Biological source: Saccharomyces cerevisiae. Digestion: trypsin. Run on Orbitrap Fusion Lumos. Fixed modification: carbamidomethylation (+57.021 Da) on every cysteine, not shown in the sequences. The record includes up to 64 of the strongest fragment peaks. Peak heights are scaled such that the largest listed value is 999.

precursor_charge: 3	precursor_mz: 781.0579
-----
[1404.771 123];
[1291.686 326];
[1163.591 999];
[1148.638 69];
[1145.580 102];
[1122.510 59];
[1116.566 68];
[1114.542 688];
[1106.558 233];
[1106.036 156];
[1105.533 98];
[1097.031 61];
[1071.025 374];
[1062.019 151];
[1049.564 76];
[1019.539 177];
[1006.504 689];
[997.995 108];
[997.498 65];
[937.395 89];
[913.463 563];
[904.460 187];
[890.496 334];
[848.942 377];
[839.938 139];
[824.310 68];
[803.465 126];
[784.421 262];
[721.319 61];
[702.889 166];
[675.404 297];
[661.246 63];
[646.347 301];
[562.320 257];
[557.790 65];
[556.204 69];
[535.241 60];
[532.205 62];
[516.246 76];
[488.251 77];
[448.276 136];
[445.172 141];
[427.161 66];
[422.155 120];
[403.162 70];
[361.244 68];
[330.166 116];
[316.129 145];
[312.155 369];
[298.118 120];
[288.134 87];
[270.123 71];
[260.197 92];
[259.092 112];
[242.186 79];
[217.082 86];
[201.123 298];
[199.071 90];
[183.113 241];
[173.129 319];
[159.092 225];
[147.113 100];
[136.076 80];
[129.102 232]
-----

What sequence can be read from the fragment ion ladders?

Precursor m/z 781.0579, charge 3+, neutral mass 2340.152 Da.

y series, read from the C-terminus, beginning at water plus a proton (19.018):
y1 147.113: +128.095 = K
y2 260.197: +113.084 = L/I
y3 361.244: +101.047 = T
y4 448.276: +87.032 = S
y5 562.320: +114.044 = N
y6 675.404: +113.084 = L/I
y7 803.465: +128.061 = Q
y8 890.496: +87.031 = S
y9 1019.539: +129.043 = E
y11 1163.591: +144.052 = a gap consistent with G + S
y12 1291.686: +128.095 = K
y13 1404.771: +113.085 = L/I
How far from the last y ion to MH+? 936.39 = an open gap

Reading the b ions from the N-terminus, with a proton (1.007) as the start:
b2 201.123: +200.116 = a gap consistent with L/I + S, or T + V
b3 330.166: +129.043 = E
b4 516.246: +186.080 = W
b ion 937.395: +421.149 = an open gap

That gives (200.116 Da)EW(421.149 Da)LK(144.052 Da)ESQLNSTLK; these steps do not settle the rest. I and L are not distinguished.

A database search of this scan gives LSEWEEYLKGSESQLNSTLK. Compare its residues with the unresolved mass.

200.116 = LS (calculated 200.116)
421.149 = EEY (calculated 421.149)
144.052 = GS (calculated 144.053)
Calculated mass 2340.149 Da; observed 2340.152 Da.

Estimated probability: 99%
Ion assignments:
129.10: y1-H2O
136.08: imm. Y
147.11: y1
159.09: imm. W
173.13: a2
183.11: b2-H2O
199.07: int(SE-H2O)
201.12: b2
217.08: int(SE)
242.19: y2-H2O
259.09: int(EE)
260.20: y2
288.13: int(EW-CO)
298.12: int(EW-H2O)
312.16: b3-H2O
316.13: int(EW)
330.17: b3
361.24: y3
403.16: int(SEW)
422.16: int(EEY)
427.16: int(EWE-H2O)
445.17: int(EWE)
448.28: y4
488.25: a4
516.25: b4
532.21: int(SEWE)
535.24: int(EEYL)
562.32: y5
646.35: y12(2+)
675.40: y6
702.89: y13(2+)
784.42: y14(2+)
803.47: y7
839.94: y15-H2O(2+)
848.94: y15(2+)
890.50: y8
904.46: y16-H2O(2+)
913.46: y16(2+)
937.40: b7
997.50: y17-H2O(2+)
998.00: y17-NH3(2+)
1006.50: y17(2+)
1019.54: y9
1062.02: y18-H2O(2+)
1071.03: y18(2+)
1105.53: y19-H2O(2+)
1106.04: y19-NH3(2+)
1114.54: y19(2+)
1145.58: y11-H2O
1163.59: y11
1291.69: y12
1404.77: y13